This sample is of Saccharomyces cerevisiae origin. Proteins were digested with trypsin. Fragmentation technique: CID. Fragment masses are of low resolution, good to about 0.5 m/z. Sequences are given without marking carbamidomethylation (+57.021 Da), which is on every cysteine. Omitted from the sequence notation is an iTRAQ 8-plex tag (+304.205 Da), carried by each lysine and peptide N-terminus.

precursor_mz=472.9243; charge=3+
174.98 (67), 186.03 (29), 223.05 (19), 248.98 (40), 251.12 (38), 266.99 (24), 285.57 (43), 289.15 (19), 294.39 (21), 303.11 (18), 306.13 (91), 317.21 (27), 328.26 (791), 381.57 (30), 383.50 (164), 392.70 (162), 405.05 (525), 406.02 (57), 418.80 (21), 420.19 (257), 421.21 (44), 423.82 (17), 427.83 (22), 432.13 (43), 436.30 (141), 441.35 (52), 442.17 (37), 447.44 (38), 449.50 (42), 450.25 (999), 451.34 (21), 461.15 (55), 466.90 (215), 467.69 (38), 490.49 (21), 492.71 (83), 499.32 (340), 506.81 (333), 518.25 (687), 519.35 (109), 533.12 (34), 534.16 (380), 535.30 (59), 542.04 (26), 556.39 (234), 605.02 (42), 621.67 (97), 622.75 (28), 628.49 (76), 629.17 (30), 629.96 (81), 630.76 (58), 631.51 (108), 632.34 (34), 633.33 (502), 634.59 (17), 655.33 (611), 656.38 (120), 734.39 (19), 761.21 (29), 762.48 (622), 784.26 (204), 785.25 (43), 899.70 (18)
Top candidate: DNVEHLVMR, confident
Matched intensity: 82%
Fragment ions:
174.98  y1
306.13  y2
328.26  y5++
392.70  y6++
405.05  y3
406.02  y3 iso1
420.19  b1
421.21  b1 iso1
450.25  b5++
466.90  precursor-H2O+++
499.32  y8++
506.81  b6++
518.25  y4
519.35  y4 iso1
534.16  b2
535.30  b2 iso1
556.39  b7++
621.67  b8++
633.33  b3
655.33  y5
656.38  y5 iso1
762.48  b4
784.26  y6
785.25  y6 iso1